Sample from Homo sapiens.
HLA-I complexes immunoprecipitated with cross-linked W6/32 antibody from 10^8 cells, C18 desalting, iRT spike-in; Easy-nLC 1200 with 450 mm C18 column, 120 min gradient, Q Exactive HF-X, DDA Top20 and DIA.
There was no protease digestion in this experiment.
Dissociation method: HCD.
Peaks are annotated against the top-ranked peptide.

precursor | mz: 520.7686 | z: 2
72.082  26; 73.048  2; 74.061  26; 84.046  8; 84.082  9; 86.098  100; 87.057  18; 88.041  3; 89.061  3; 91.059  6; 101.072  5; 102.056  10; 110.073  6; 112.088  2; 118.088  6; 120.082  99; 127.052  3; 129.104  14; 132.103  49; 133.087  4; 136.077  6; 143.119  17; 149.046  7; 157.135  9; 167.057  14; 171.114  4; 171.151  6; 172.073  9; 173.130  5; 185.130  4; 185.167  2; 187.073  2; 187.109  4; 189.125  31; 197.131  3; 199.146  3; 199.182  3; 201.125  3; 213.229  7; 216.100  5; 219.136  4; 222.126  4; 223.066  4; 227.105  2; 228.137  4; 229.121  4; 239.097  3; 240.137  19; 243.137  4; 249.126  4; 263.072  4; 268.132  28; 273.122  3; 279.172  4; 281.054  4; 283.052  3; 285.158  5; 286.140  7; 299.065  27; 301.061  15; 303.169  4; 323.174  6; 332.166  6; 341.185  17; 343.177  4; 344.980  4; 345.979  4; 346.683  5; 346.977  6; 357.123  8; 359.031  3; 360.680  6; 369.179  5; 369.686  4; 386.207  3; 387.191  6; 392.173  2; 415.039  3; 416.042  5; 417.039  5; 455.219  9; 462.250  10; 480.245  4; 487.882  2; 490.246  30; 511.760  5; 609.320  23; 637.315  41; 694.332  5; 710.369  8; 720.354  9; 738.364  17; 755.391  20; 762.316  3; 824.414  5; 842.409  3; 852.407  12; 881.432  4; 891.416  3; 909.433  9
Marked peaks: L/I immonium 86.10 | F immonium 120.08 | y1 132.10 | b5 637.32 | y2 189.13 | b4 490.25 | T immonium 74.06 | a5 609.32 | N immonium 87.06 | b6 738.36 | b7 852.41 | E immonium 102.06 | a4 462.25 | b6-18 720.35 | b8 909.43 | b8^2 455.22 | NG internal 172.07 | a6 710.37 | E-18 immonium 84.05 | y3-17 286.14 | y4-17 387.19 | b6-18^2 360.68 | precursor-18^2 511.76 | TN internal 216.10 | y3-18 285.16 | a7 824.41 | b3 343.18 | a8 881.43 | y3 303.17 | y2-18 171.11 | b6^2 369.69 | FT internal 249.13 | y4-18 386.21 | b8-18 891.42 | TNG internal 273.12 | EG internal 187.07 | R-17 immonium 112.09
Rank 1: REGFFTNGL
Est. probability: 99%
Elemental formula: C47H69N13O14
Theoretical neutral mass: 1039.5087 Da
Explained intensity: 58%
Bonds covered: 6 of 8
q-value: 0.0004
From protein: Profilin-2 (PFN2, P35080)
Neutral mass: 1039.523 Da
Order taken from the database: R1-G3